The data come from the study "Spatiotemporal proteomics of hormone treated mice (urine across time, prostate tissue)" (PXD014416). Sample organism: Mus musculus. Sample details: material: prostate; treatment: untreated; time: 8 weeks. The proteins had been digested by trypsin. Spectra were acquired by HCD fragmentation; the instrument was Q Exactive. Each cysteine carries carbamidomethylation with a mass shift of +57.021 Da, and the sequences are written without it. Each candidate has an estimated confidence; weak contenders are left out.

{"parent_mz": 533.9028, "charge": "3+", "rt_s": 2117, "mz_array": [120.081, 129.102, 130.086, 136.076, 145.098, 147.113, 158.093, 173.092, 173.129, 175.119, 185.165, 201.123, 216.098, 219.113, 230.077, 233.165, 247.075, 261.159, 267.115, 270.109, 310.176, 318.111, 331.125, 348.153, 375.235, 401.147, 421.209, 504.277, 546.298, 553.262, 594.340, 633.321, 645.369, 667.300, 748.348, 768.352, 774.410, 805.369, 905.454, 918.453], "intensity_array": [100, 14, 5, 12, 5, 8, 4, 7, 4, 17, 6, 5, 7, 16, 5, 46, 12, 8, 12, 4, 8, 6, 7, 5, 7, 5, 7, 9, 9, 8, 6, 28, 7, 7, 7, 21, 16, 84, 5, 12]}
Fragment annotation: 147.113 -> y1+ +K; 310.176 -> y2+ +Y; 553.262 -> y4+ +DQ; 667.300 -> y5+ +N; 768.352 -> y6+ +T; 247.075 -> b2+ +MD; 318.111 -> b3+ +A; 129.102 -> y1-H2O+; 130.086 -> y1-NH3+; 421.209 -> y3-NH3+; 401.147 -> b4-H2O+; 136.076 -> Y immonium
Best candidate: MDATANDITNDQYK
Probability correct: 99%
Backbone bonds with an ion: 7 of 13; Protein's organism: Mus musculus; Order taken from the database: M1-D2, T4-I8, D11-Q12